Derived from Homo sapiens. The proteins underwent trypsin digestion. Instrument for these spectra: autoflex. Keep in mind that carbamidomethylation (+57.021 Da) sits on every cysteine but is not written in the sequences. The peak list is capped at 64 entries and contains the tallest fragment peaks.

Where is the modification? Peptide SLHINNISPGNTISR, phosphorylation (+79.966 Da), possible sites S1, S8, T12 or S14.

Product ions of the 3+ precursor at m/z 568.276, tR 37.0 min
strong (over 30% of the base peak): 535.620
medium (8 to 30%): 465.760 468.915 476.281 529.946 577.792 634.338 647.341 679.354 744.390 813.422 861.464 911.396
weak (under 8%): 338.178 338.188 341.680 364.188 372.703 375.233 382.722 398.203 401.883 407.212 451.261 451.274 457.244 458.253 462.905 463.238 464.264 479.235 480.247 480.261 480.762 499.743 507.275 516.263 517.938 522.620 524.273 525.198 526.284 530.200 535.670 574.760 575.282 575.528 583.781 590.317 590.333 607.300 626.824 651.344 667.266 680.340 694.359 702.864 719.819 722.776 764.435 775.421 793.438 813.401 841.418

y_4 at 476.281, y_6 at 647.341 and y_7 at 744.390: consistent with S8, not with T12. Modification at S8 explains y_4 at 476.281, y_6 at 647.341 and y_7 at 744.390; modification at S14 does not. There is a fit between b_3 at 338.178, b_6 at 679.354 and y_8 at 911.396 and S8, and none between b_3 at 338.178, b_6 at 679.354 and y_8 at 911.396 and S1. The modification is on S8: SLHINNIS[Phospho]PGNTISR.

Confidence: very high, 99%
What each peak is: [(375.233, "y_3"), (476.281, "y_4"), (590.333, "y_5"), (647.341, "y_6"), (744.390, "y_7"), (372.703, "y_7 2+"), (911.396, "y_8"), (338.178, "b_3"), (451.261, "b_4"), (679.354, "b_6"), (364.188, "y_7-NH3 2+"), (813.422, "y_8-H3PO4"), (407.212, "y_8-H3PO4 2+"), (577.792, "y_11-H3PO4 2+"), (634.338, "y_12-H3PO4 2+"), (702.864, "y_13-H3PO4 2+"), (775.421, "b_7-NH3"), (861.464, "b_8-H3PO4"), (535.620, "precursor-H3PO4 3+"), (479.235, "internal HINN")]